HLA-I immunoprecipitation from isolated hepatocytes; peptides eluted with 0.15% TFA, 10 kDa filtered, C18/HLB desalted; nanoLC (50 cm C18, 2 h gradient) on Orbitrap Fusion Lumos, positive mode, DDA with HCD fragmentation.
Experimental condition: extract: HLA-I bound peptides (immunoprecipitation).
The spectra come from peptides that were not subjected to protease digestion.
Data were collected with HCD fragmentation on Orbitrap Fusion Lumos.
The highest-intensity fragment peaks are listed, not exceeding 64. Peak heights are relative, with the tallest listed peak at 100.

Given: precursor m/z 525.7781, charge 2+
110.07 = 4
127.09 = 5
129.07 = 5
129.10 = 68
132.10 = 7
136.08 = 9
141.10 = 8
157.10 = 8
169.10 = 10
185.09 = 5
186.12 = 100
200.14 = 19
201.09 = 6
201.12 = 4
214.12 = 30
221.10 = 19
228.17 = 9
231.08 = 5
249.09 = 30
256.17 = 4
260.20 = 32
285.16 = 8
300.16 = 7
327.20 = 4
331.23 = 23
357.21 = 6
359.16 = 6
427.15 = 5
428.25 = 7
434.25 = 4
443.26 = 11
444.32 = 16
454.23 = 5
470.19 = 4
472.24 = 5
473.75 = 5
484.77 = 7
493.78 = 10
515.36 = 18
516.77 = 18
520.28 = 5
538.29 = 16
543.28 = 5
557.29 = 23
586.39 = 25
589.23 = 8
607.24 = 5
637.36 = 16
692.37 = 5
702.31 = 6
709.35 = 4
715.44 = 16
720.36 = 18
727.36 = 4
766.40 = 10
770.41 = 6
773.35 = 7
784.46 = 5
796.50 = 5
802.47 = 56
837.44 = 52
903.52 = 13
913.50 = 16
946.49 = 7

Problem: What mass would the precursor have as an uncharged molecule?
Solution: (m/z − 1.00728) × 2 = 1049.542 Da.

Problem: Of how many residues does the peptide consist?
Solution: 10 residues long.

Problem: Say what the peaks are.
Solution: y1 +L at 132.10, y2 +K at 260.20, y3 +A at 331.23, y4 +L at 444.32, y5 +A at 515.36, y6 +A at 586.39, y7 +E at 715.44, y8 +S at 802.47, y9 +T at 903.52, b2 +M(ox)T at 249.09, b6 at 607.24, y8-H2O at 784.46, y9-H2O²⁺ at 443.26, b2-CH4SO at 185.09, b2-H2O at 231.08, b6-H2O at 589.23, b7-H2O at 702.31, b8-CH4SO at 727.36, b8-H2O at 773.35, a2 at 221.10, p-CH4SO²⁺ at 493.78, p-H2O²⁺ at 516.77, int. AAL at 256.17, int. AALA at 327.20, int. SEAA at 359.16

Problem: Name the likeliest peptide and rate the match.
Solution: M(ox)TSEAALAKL
How sure: 0.99

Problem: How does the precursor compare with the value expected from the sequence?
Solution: Theory gives m/z 525.7786; the error is then -1.0 ppm.

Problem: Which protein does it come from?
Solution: 60 kDa lysophospholipase (ASPG, Q86U10), residues 325 to 334.

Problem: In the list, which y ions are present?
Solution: y1, y2, y3, y4, y5, y6, y7, y8 and y9.